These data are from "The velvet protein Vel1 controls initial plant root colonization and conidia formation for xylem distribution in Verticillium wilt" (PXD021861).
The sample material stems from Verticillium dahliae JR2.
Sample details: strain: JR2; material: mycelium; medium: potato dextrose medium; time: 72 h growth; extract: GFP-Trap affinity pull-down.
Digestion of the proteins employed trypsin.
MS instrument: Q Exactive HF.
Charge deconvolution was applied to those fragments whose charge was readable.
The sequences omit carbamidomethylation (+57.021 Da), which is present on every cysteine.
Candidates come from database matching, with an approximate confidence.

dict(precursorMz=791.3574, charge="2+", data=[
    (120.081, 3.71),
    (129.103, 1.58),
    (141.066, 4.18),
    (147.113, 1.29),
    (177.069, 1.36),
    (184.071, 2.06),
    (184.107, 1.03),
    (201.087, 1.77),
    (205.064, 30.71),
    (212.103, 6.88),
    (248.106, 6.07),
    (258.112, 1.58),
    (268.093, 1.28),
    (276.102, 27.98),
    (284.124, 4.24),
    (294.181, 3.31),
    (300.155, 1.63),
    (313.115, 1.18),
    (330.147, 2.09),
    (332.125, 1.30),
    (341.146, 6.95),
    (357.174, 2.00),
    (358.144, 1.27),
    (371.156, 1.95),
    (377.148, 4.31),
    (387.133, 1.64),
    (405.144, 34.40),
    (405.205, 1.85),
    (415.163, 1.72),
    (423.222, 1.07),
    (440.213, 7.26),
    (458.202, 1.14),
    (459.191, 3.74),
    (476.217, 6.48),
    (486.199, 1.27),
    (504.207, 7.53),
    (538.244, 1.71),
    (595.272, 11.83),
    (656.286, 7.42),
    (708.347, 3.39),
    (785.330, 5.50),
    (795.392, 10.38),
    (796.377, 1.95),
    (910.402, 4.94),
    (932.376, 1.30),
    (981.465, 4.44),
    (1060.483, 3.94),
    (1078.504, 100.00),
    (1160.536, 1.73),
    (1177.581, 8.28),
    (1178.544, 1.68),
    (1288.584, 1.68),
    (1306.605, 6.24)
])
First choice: M[+15.9949]GAEVPADSLGDEFK
Chance of being right: 99%
Mods: oxidation on M1 | Monoisotopic mass: 1580.7028 Da | Precursor mass error: -1.6 ppm | Matched intensity: 90% | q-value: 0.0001 | Protein: 40S ribosomal protein S6 (BJF96_g298, A0A366NXJ3) | Measured neutral mass: 1580.700 Da | Stretches of unproven order: M1-G2
Peaks accounted for: 120.081 is Imm-F, 129.103 is y1-18, 141.066 is b2-64, 147.113 is y1, 177.069 is a2, 201.087 is internal AE, 205.064 is b2, 212.103 is b3-64, 248.106 is a3, 276.102 is b3, 284.124 is internal PAD, 294.181 is y2, 300.155 is internal AEV, 341.146 is b4-64, 357.174 is internal GAEV, 371.156 is internal PADS, 377.148 is a4, 387.133 is b4-18, 405.144 is b4, 423.222 is y3, 440.213 is b5-64, 476.217 is a5, 486.199 is b5-18, 504.207 is b5, 538.244 is y4, 595.272 is y5, 708.347 is y6, 795.392 is y7, 910.402 is y8, 981.465 is y9, 1060.483 is y10-18, 1078.504 is y10, 1160.536 is y11-17, 1177.581 is y11, 1288.584 is y12-18, 1306.605 is y12